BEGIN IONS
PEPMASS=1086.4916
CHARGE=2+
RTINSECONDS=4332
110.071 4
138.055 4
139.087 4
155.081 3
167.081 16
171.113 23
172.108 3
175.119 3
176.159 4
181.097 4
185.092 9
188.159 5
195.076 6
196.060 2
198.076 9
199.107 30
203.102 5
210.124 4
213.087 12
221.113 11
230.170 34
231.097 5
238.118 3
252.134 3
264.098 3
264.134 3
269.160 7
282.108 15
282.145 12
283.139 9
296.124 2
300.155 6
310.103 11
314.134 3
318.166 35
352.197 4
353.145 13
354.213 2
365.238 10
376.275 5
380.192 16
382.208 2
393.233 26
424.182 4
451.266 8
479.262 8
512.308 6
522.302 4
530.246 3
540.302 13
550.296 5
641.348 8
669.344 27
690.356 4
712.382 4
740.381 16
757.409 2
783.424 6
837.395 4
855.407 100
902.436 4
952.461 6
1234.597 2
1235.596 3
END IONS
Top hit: [TMT6plex]-YFEADPPGQVAAS[Phospho]PDPTT [secure, 99%]
Calculated monoisotopic mass: 2170.9663 Da | Error: +1.1 ppm | Bond coverage: 10 of 17 | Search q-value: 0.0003 | Observed mass: 2170.969 Da | Order taken from the database: P7-Q9, V10-S13, P14-D15
Ions assigned:
int. PG	155.08
int. VA	171.11
int. PT-H2O	181.10
int. DP-CO	185.09
int. PT	199.11
y2-H2O	203.10
int. DP	213.09
y2	221.11
cleaved tag	230.17
int. PPG	252.13
int. PGQ	283.14
int. DPT-H2O	296.12
y3-H2O	300.16
int. DPT	314.13
y3	318.17
a1	365.24
int. PPGQ	380.19
int. PGQV	382.21
b1	393.23
int. PPGQV	479.26
a2	512.31
y5	530.25
b2	540.30
int. PPGQVA	550.30
a3	641.35
b3	669.34
a4	712.38
b4	740.38
b5-H2O	837.40
b5	855.41
b6	952.46
b9	1234.60
b9 iso1	1235.60

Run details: This one is from Homo sapiens. The protease here was trypsin. For these measurements the instrument was Q Exactive.